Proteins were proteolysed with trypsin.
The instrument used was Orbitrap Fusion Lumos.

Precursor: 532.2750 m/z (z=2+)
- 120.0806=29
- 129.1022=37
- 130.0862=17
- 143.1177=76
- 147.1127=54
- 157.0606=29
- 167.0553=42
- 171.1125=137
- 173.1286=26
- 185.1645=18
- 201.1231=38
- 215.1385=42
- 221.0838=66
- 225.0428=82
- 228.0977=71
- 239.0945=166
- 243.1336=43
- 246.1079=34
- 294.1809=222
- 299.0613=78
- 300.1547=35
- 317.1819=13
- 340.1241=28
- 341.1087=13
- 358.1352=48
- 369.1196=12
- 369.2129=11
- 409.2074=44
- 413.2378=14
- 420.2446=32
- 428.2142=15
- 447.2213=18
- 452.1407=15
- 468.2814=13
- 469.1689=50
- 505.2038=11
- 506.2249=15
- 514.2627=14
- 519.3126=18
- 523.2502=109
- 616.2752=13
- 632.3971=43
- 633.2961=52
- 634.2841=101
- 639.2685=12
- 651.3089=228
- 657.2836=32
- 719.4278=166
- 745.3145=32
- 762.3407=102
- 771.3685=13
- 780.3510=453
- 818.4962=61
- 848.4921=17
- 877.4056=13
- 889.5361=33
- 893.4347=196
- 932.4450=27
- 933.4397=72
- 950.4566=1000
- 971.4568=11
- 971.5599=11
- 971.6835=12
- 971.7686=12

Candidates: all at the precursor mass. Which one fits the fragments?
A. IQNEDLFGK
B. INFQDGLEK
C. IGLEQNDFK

Chosen: C (IGLEQNDFK). The counts of b and y ions that match are 2 for A, 2 for B and 11 for C.

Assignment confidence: 99%
Marked peaks: y(1)+ = 147.1127, y(2)+ = 294.1809, y(3)+ = 409.2074, y(4)+ = 523.2502, y(5)+ = 651.3089, y(6)+ = 780.3510, y(7)+ = 893.4347, y(7)++ = 447.2213, y(8)+ = 950.4566, b(2)+ = 171.1125, b(4)+ = 413.2378, y(1)-H2O+ = 129.1022, y(1)-NH3+ = 130.0862, y(4)-NH3+ = 506.2249, y(5)-H2O+ = 633.2961, y(5)-NH3+ = 634.2841, y(6)-H2O+ = 762.3407, y(8)-H2O+ = 932.4450, a(2)+ = 143.1177, int. LE-CO = 215.1385, int. LE = 243.1336, int. GLE = 300.1547, int. QND = 358.1352, int. GLEQ = 428.2142, int. QNDF = 505.2038, immonium F = 120.0806
Looks chimeric with: SSAVSLVSVSK [z=2] - b(3)+ = 246.1079, y(4)+ = 420.2446, y(5)+ = 519.3126, y(6)+ = 632.3971, y(7)+ = 719.4278, y(8)+ = 818.4962, y(9)+ = 889.5361